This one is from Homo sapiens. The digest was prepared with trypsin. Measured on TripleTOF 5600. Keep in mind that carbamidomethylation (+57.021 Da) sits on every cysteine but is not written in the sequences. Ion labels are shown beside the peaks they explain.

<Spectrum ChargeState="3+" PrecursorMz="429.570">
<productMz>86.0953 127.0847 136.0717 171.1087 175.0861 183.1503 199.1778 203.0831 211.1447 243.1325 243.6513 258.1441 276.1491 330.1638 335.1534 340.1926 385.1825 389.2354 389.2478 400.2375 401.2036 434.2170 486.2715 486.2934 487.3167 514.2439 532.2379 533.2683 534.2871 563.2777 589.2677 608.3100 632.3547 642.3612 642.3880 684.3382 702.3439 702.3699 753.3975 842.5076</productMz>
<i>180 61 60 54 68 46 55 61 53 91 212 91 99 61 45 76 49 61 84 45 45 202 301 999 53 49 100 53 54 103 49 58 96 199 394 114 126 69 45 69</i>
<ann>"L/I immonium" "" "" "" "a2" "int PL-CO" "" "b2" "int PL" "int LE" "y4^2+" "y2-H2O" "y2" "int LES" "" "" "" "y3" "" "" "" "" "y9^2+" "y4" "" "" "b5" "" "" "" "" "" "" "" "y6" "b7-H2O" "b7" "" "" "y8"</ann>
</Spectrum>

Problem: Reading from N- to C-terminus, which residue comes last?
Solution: K, lysine.

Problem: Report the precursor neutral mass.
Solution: The m/z less the proton mass (1.00728), all multiplied by 3, is 1285.688 Da.

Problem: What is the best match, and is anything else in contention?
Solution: AMLESIGVPLEK
Probability correct: 99%
Not ruled out: none in contention